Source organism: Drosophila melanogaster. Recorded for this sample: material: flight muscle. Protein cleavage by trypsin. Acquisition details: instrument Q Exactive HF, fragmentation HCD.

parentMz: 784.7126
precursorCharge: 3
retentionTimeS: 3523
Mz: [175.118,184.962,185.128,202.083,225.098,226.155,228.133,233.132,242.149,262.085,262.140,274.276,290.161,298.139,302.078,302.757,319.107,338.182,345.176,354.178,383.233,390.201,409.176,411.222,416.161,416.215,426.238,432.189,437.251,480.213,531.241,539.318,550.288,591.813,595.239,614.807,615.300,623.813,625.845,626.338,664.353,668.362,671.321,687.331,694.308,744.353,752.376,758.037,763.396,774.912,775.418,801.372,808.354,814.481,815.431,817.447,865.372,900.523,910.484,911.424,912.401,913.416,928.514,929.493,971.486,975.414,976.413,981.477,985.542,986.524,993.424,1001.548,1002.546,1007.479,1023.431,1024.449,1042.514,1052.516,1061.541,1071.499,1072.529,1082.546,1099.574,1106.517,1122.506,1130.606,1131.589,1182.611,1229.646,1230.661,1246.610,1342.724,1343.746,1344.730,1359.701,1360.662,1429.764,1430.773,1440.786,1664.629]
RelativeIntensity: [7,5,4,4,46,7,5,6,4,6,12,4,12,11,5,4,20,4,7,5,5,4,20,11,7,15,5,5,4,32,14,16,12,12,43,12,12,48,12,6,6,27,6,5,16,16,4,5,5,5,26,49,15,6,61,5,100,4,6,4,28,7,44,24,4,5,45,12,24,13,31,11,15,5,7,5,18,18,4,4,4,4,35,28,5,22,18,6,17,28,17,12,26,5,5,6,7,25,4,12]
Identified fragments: 262.140 = y2; 409.176 = y3; 480.213 = y4; 595.239 = y5; 694.308 = y6; 808.354 = y7; 865.372 = y8; 993.424 = y9; 1106.517 = y10; 226.155 = b2; 426.238 = b4; 539.318 = b5; 668.362 = b6; 815.431 = b7; 928.514 = b8; 985.542 = b9; 1099.574 = b10; 550.288 = b10^2; 1246.610 = b11; 623.813 = b11^2; 1359.701 = b12; 345.176 = y3-CH4SO; 416.215 = y4-CH4SO; 531.241 = y5-CH4SO; 744.353 = y7-CH4SO; 801.372 = y8-CH4SO; 975.414 = y9-H2O; 976.413 = y9-NH3; 1042.514 = y10-CH4SO; 1082.546 = b10-NH3; 1182.611 = b11-CH4SO; 614.807 = b11-H2O^2; 615.300 = b11-NH3^2; 900.523 = a8; 185.128 = internal AI; 242.149 = internal LQ; 262.085 = internal NM(+15.99); 298.139 = internal PEA; 319.107 = internal GNM(+15.99); 390.201 = internal IEF; 411.222 = internal PEAI; 432.189 = internal IGNM(+15.99); 687.331 = internal PEAIEF
Sequences that fit:
#1 KPEAIEFIGNM(+15.99)LQGNVDAM(+15.99)DK, probability 99%
Modified residues: oxidation on M11 and oxidation on M19 | Formula: C100H162N26O35S2 | Calculated monoisotopic mass: 2351.1137 Da | Share of listed intensity explained: 60% | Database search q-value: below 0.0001 | From protein: Larval serum protein 1 beta chain (Lsp1beta, P11996) | Taxon: Drosophila melanogaster | Neutral mass: 2351.116 Da | Residues the ladder does not order: K1-P2, E3-A4, D20-K21